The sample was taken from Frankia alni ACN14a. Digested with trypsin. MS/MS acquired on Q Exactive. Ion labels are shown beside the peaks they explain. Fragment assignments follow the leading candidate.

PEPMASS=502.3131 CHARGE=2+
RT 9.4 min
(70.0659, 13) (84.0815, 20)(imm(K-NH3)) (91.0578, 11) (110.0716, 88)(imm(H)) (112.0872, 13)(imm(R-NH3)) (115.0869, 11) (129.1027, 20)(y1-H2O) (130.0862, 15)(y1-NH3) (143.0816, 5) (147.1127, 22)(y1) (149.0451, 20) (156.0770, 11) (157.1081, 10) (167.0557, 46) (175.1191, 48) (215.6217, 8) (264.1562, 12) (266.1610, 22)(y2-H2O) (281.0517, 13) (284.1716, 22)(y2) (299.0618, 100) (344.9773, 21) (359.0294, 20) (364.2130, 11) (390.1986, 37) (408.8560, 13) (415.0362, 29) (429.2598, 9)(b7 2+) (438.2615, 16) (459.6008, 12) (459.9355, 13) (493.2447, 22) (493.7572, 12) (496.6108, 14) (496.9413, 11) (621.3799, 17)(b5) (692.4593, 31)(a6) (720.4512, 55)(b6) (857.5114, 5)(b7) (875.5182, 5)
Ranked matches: {"RHLTLVHK": 0.90}
PTMs: none; Formula: C45H78N16O10; Bonds covered: 3 of 7; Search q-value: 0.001; Neutral mass: 1002.612 Da; Residues whose order the peaks leave open: R1-L5